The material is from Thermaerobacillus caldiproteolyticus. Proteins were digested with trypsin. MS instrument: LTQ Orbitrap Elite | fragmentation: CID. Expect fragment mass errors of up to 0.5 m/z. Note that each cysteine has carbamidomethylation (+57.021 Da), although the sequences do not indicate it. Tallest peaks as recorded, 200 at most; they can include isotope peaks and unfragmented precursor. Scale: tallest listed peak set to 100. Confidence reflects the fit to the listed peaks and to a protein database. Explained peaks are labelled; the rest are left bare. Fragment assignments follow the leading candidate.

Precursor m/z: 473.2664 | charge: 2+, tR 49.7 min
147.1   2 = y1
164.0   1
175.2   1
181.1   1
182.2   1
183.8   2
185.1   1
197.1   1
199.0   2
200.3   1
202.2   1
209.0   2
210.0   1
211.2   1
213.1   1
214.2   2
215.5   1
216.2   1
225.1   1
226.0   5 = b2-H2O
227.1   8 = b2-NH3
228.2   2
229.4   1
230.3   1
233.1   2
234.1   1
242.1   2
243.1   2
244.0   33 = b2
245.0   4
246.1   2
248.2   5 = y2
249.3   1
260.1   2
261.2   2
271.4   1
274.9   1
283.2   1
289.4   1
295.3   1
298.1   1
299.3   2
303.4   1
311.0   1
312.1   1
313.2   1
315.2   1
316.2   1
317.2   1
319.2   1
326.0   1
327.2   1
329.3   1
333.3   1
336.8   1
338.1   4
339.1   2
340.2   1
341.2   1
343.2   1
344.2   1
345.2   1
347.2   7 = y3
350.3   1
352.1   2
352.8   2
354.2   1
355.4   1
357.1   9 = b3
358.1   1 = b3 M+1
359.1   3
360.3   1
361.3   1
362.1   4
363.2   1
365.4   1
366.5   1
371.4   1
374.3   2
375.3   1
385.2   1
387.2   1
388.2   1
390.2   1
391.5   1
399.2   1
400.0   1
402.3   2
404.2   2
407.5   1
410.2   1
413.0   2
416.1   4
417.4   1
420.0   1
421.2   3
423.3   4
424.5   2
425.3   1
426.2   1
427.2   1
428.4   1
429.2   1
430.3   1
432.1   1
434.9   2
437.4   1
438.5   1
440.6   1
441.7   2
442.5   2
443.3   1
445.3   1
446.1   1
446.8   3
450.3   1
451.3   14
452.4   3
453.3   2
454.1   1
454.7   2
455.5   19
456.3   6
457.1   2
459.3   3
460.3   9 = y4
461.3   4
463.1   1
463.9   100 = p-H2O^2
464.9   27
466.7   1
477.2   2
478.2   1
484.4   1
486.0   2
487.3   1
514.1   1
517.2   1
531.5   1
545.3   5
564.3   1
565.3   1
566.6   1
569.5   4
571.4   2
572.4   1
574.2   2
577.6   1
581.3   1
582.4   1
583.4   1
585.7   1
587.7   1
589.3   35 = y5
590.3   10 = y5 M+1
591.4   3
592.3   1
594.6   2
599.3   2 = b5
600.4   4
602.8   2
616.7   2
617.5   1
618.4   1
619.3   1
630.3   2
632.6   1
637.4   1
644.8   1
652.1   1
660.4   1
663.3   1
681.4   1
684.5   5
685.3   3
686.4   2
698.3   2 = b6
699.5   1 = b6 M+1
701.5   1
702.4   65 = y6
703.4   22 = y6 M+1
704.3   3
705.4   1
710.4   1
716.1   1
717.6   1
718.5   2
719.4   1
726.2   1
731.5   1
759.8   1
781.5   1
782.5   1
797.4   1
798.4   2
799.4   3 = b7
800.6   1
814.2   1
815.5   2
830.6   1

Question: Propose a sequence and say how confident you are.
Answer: DQIEIVTK (0.99)